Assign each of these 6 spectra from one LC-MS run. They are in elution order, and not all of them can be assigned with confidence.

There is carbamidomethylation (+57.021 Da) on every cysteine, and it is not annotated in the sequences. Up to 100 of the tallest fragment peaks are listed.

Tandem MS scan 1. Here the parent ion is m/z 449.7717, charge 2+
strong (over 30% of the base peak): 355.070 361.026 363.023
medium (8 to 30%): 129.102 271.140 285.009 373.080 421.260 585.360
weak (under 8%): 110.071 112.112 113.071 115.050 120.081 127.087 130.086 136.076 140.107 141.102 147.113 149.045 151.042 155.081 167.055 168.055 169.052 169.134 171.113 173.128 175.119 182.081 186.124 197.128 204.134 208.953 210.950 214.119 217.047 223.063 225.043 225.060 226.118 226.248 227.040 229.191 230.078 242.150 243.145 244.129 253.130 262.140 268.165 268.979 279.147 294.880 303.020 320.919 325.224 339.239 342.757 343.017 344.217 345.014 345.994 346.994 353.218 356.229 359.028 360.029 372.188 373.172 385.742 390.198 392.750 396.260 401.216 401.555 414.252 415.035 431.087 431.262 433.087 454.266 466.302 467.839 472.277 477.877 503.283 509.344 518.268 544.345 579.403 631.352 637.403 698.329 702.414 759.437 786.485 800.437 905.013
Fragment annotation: 147.113 y1 +K; 262.140 y2 +D; 472.277 y4 +PL; 585.360 y5 +L; 637.403 b5; 129.102 y1-H2O; 130.086 y1-NH3; 244.129 y2-H2O; 454.266 y4-H2O
Proposed peptide: K(gg)ALPLDK
How sure: low
Other candidates: none close

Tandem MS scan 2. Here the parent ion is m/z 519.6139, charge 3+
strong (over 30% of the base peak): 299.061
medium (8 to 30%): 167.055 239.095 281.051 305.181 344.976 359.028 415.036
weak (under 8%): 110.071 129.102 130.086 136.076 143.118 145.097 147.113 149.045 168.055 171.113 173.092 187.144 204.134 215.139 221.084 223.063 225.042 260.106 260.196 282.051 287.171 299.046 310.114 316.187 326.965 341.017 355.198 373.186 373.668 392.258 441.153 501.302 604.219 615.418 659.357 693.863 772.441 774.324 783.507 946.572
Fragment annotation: 147.113 y1 +K; 260.196 y2 +L; 187.144 y3^2 +I; 615.418 y4 +K(gg); 783.507 y6 +PA; 392.258 y6^2; 946.572 y7 +Y; 693.863 y11^2; 171.113 b2 +GL; 774.324 b7; 129.102 y1-H2O; 130.086 y1-NH3; 143.118 a2; 110.071 immonium H; 136.076 immonium Y
Proposed peptide: GLGDHMYPAK(gg)ILK
How sure: high
Other candidates: none close
Mods: a diglycine remnant of ubiquitin on K10
Formula: C70H113N19O19S
Share of listed intensity explained: 10%

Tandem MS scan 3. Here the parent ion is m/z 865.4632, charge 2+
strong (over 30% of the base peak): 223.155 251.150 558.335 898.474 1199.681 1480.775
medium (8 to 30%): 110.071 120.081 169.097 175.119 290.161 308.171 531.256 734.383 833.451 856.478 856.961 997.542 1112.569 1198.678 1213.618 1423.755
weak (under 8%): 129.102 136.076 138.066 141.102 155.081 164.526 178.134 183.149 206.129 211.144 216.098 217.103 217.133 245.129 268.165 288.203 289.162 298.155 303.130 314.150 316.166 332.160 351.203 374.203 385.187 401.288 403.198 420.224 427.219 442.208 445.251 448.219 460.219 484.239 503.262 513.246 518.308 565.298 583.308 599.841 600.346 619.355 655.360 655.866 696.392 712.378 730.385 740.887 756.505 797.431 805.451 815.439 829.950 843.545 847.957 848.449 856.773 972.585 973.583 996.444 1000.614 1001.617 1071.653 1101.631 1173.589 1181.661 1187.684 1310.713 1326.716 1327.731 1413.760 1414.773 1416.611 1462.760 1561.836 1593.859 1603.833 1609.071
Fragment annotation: 175.119 y1 +R; 288.203 y2 +L; 401.288 y3 +L; 756.505 y5 +K(gg)L; 972.585 y7 +SE; 1101.631 y8 +E; 1198.678 y9 +P; 599.841 y9^2; 1327.731 y10 +Q(deam); 1561.836 y12 +FS; 829.950 y13^2 +P; 169.097 b2 +AP; 316.166 b3 +F; 403.198 b4 +S; 1181.661 y9-NH3; 1310.713 y10-NH3; 655.360 y10-H2O^2; 298.155 b3-H2O; 385.187 b4-H2O; 141.102 a2; 120.081 immonium F; 655.866 y10-H2O^2 isotope
Proposed peptide: APFSQ(deam)PESEK(gg)LLLR
How sure: low
Other candidates: APFSQPESEK(gg)LLLR selected as M+1 (very low)

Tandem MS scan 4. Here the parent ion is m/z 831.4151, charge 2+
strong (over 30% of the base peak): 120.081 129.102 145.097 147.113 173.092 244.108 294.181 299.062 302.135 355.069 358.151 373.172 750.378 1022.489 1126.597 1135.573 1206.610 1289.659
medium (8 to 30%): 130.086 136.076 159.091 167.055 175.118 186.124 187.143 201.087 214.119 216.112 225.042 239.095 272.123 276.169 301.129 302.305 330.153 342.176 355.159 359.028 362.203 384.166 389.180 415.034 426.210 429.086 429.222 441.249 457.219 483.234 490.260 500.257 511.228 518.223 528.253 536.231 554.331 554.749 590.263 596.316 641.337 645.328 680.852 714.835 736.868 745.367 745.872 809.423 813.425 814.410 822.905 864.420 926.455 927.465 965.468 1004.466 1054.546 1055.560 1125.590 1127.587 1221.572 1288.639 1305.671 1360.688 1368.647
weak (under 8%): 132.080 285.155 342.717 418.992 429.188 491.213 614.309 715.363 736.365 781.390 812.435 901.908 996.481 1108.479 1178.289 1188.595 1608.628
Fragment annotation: 147.113 y1 +K; 294.181 y2 +F; 441.249 y3 +F; 554.331 y4 +L; 926.455 y7 +DEQ; 1054.546 y8 +K; 1125.590 y9 +A; 1288.639 y10 +Y; 173.092 b2 +TA; 302.135 b3 +E; 373.172 b4 +A; 536.231 b5 +Y; 129.102 y1-H2O; 130.086 y1-NH3; 276.169 y2-H2O; 736.365 y12-NH3^2; 355.159 b4-H2O; 518.223 b5-H2O; 145.097 a2; 272.123 AEA internal; 120.081 immonium F; 136.076 immonium Y; 736.868 y12-NH3^2 isotope; 927.465 y7 isotope; 1126.597 y9 isotope
Proposed peptide: TAEAYAKDEQLFFK selected as M+1
How sure: high
Other candidates: none close
Mods: none
Formula: C77H113N17O24
Share of listed intensity explained: 33%

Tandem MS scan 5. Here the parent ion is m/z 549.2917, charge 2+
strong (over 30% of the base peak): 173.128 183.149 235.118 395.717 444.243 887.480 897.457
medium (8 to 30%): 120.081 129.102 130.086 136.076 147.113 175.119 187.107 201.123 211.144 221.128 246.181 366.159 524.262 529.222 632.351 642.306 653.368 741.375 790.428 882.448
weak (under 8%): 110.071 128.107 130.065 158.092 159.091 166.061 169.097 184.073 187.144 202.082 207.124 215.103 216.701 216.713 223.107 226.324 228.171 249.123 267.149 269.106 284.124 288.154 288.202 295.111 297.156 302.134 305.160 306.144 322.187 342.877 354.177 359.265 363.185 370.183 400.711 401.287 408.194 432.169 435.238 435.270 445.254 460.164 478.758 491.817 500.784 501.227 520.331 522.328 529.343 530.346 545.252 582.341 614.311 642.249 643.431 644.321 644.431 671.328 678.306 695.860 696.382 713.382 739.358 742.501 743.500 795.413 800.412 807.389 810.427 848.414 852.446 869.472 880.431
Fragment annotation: 175.119 y1 +R; 322.187 y2 +F; 435.270 y3 +L; 582.341 y4 +F; 696.382 y5 +N; 810.427 y6 +N; 897.457 y7 +S; 201.123 b2 +SI; 288.154 b3 +S; 158.092 y1-NH3; 305.160 y2-NH3; 880.431 y7-NH3; 173.128 a2; 120.081 immonium F
Proposed peptide: SISNNFLFR
How sure: very high
Other candidates: none close
Mods: none
Formula: C50H76N14O14
Share of listed intensity explained: 21%

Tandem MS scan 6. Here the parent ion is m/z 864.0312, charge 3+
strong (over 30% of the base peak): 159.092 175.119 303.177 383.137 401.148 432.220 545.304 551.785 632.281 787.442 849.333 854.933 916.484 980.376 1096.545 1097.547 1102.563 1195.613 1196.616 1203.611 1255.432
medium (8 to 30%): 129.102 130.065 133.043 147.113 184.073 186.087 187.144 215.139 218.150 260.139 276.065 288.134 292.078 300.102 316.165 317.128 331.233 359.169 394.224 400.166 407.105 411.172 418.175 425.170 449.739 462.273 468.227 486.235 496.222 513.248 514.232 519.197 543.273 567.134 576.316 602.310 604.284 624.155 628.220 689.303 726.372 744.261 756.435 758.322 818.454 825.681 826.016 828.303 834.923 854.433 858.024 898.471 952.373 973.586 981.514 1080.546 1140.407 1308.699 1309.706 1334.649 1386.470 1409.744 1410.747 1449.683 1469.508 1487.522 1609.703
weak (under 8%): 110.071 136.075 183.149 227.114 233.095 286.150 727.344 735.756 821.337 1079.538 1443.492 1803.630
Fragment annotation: 175.119 y1 +R; 303.177 y2 +Q; 432.220 y3 +E; 545.304 y4 +L; 787.442 y5 +K(gg); 394.224 y5^2; 916.484 y6 +E; 1102.563 y7 +W; 551.785 y7^2; 1203.611 y8 +T; 602.310 y8^2; 1334.649 y9 +M; 1449.683 y10 +D; 1609.703 y11 +C; 359.169 b3 +SRD; 519.197 b4 +C; 632.281 b5 +L; 689.303 b6 +G; 849.333 b7 +C; 425.170 b7^2; 980.376 b8 +M; 1140.407 b9 +C; 1255.432 b10 +D; 628.220 b10^2; 1386.470 b11 +M; 1487.522 b12 +T; 744.261 b12^2; 286.150 y2-NH3; 898.471 y6-H2O; 449.739 y6-H2O^2; 543.273 y7-NH3^2; 227.114 b2-NH3; 1469.508 b12-H2O; 735.756 b12-NH3^2; 828.303 b13-H2O^2; 604.284 a5; 821.337 a7; 952.373 a8; 858.024 p-NH3^3; 233.095 MT internal; 260.139 TW-CO internal; 276.065 DC internal; 288.134 TW internal; 292.078 CM internal; 407.105 MCD internal; 567.134 CMCD internal; 133.043 immonium C(cam); 159.092 immonium W
Proposed peptide: SRDCLGCMCDMTWEK(gg)LEQR selected as M+1
How sure: very high
Other candidates: none close
Mods: a diglycine remnant of ubiquitin on K15
Formula: C102H165N33O36S5
Share of listed intensity explained: 60%

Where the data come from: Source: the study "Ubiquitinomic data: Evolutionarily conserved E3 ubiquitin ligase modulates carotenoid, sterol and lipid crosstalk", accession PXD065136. Sample: Phaffia rhodozyma. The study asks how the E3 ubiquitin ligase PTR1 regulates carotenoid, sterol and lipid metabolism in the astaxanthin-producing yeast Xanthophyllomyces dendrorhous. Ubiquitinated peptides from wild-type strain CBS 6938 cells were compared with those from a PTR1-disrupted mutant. Sample details: strain: CBS 6938; genotype: wild type; material: cells; time: 12 h culture; extract: K-ε-GG ubiquitin remnant peptide enrichment. Digest: trypsin. Tandem mass spectra were obtained on Q Exactive HF-X by means of HCD fragmentation.